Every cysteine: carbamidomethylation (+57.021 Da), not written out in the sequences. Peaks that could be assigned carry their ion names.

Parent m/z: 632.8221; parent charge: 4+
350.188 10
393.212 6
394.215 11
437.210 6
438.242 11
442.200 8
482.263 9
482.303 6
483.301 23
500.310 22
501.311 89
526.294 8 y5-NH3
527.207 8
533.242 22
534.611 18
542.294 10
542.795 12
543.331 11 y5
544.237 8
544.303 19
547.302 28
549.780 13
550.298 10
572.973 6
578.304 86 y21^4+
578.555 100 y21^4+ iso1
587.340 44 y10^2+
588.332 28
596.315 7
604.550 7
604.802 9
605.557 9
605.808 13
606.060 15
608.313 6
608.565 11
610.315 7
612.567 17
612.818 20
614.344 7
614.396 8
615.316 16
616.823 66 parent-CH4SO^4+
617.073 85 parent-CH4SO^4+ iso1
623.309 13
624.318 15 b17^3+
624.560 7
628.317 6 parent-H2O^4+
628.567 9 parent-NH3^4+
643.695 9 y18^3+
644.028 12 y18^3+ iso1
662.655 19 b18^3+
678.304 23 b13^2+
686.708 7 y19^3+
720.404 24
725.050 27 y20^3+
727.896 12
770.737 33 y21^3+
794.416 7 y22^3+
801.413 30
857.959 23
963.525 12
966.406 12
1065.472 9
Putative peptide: M[Oxidation]AHDESGALRVGDFVRLDGTRPL, 90%
Molecular formula: C107H174N34O35S
Calculated monoisotopic mass: 2527.2602 Da
Matched intensity: 45%
Organism: Chlamydomonas reinhardtii
Residues whose order the peaks leave open: S6-D13, F14-L17, G19-L23

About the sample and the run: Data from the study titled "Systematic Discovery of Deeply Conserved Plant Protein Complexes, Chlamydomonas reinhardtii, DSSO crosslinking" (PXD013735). Sample organism: Chlamydomonas reinhardtii. Recorded for this sample: run type: fraction series; strain: UTEX 90; material: whole-cell native extract; treatment: DSSO crosslinking (0.5 mM, 1 hour); extract: size exclusion chromatography fraction of native extract; fraction: SEC fraction 14. Enzyme used for proteolysis: chymotrypsin. Instrument used: Orbitrap Fusion Lumos. Fragmentation used: CID.